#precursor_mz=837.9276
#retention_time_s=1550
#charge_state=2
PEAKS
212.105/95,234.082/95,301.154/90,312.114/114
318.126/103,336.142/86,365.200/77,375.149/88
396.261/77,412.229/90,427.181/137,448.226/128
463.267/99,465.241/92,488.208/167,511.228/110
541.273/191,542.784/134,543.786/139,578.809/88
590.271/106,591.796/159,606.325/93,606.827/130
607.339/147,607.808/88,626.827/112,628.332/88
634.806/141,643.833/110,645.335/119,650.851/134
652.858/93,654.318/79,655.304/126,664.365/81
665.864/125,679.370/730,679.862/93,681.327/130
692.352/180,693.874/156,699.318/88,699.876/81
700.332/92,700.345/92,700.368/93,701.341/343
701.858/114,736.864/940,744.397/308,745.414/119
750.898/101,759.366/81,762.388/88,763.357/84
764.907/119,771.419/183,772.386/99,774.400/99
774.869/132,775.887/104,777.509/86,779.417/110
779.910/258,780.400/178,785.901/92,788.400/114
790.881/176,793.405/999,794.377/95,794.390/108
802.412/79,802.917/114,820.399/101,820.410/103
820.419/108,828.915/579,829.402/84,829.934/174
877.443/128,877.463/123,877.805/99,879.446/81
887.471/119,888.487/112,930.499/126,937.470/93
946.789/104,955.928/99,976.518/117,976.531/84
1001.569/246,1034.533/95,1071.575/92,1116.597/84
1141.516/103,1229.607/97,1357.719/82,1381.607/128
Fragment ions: y8 877.46, y9 976.52, y12(2+) 650.85, y13 1357.72, y13(2+) 679.37, b3 318.13, b4 375.15, b7 699.32, b12(2+) 643.83, b13(2+) 701.34, b14(2+) 736.86, b15(2+) 793.41, y15-NH3(2+) 785.90, b7-H2O 681.33, b8-H2O 780.40, b11-NH3 1141.52, parent-H2O(2+) 828.92, parent-NH3(2+) 829.40
Shortlist:
- STEGPNLVTRCKDALA	firm
PTMs: none
Theoretical neutral mass: 1673.8407 Da
Precursor error: -0.0 ppm
Bonds covered: 8 of 15
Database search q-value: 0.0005
Species: Mus musculus
Measured neutral mass: 1673.841 Da
Order taken from the database: S1-E3, P5-L7, T9-K12

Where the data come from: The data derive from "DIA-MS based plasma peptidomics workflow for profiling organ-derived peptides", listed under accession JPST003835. Organism of origin: Mus musculus. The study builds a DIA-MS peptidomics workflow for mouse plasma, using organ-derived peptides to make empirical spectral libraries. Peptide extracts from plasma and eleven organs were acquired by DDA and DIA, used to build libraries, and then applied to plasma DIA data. Experimental condition: material: plasma; extract: endogenous peptide extract. Data were acquired on peptides that had not been treated with a protease. The peptides were measured on timsTOF HT.